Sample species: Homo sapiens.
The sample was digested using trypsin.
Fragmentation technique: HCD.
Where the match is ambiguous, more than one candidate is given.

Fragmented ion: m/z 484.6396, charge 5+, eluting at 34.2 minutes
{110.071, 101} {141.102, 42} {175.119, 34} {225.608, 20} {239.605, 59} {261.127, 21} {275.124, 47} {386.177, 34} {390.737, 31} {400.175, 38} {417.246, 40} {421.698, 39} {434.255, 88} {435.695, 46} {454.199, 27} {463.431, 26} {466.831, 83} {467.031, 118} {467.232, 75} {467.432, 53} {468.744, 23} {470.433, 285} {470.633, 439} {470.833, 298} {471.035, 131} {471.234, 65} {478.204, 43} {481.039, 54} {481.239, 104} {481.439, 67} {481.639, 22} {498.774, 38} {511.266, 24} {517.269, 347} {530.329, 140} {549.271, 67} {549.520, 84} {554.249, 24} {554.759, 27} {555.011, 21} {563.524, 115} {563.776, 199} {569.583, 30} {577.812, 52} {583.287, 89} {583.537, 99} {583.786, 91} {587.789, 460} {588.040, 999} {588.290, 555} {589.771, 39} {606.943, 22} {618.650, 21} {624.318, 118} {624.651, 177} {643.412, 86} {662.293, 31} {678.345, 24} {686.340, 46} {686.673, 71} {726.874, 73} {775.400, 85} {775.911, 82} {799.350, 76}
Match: APGHGEPSHPPGGSGTESHILLER, 99%
Calculated mass: 2418.1676 Da
Backbone bonds with an ion: 15 of 23
Organism: Homo sapiens
Order not shown by the fragments: P2-H4, G5-E6, P7-H9, G15-T16, L22-E23
Annotation:
470.633	y23^5 iso1
517.269	y15^3
470.833	y23^5 iso2
470.433	y23^5
624.651	y18^3 iso1
530.329	y4
471.035	y23^5 iso3
624.318	y18^3
481.239	precursor-NH3^5
110.071	Imm-H
434.255	y7^2
643.412	y5
775.400	y15^2
726.874	y14^2
686.673	y20^3 iso1
481.439	precursor-NH3^5 iso1
481.039	precursor-H2O^5
577.812	y10^2
275.124	b6^2
435.695	b9^2
686.340	y20^3
478.204	internal-PGHGE
141.102	a2
417.246	y3
589.771	b13^2
498.774	y8^2
175.119	y1
390.737	y6^2
678.345	y13^2
481.639	precursor-NH3^5 iso2